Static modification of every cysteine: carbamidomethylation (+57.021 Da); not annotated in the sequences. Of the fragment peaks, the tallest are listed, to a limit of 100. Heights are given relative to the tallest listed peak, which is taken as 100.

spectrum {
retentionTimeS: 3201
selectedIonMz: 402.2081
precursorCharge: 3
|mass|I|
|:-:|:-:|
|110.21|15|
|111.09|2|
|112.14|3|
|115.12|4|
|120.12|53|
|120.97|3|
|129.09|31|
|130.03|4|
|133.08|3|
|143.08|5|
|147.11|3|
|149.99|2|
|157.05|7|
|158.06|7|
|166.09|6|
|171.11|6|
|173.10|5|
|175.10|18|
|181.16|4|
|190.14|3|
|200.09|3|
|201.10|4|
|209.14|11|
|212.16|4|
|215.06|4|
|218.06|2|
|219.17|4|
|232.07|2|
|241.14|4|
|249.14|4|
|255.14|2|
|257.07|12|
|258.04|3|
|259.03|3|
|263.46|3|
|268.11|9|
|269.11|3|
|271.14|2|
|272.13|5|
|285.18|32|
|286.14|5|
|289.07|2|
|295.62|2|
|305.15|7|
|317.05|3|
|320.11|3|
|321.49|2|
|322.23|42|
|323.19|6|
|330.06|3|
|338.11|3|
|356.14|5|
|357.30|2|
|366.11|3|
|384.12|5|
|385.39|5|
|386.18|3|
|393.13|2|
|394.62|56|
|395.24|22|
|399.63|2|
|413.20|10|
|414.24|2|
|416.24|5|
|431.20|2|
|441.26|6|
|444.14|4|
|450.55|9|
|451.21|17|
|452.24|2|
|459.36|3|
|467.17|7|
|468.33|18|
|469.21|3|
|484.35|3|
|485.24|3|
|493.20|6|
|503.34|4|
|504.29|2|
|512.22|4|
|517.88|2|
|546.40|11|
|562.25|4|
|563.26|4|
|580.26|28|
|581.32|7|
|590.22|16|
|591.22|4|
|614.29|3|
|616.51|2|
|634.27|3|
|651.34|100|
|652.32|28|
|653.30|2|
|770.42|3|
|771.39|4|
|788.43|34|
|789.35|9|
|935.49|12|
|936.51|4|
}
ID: LGVFHAEEFR
Confidence in the match: firm, 99%
Molecular formula: C56H81N15O15 | Theoretical neutral mass: 1203.6037 Da | Explained intensity: 54% | Cleavages seen: 9 of 9 | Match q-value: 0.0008 | Protein: Histidine-type phosphatase (N4G62_01810, A0ABU5LLZ3) | Protein positions: 262-271 | Order taken from the database: none
What each peak is: y5 (651.34) | y6++ (394.62) | imm(F) (120.12) | y2 (322.23) | y6 (788.43) | y5 isotope (652.32) | y4 (580.26) | y7++ (468.33) | y1 (175.10) | y3 (451.21) | imm(H) (110.21) | y7 (935.49) | y9++ (546.40) | b4++ (209.14) | y6 isotope (789.35) | y4 isotope (581.32) | b2 (171.11) | y7 isotope (936.51) | y4-H2O (562.25) | y3 isotope (452.24)

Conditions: Organisms in this study: Rhizobium sp. Leaf68 and Sphingomonas sp. Leaf257. The digestion used trypsin. Tandem mass spectra were obtained on Orbitrap Fusion by means of HCD fragmentation. Fragments were measured at unit resolution, so match them within 0.5 m/z.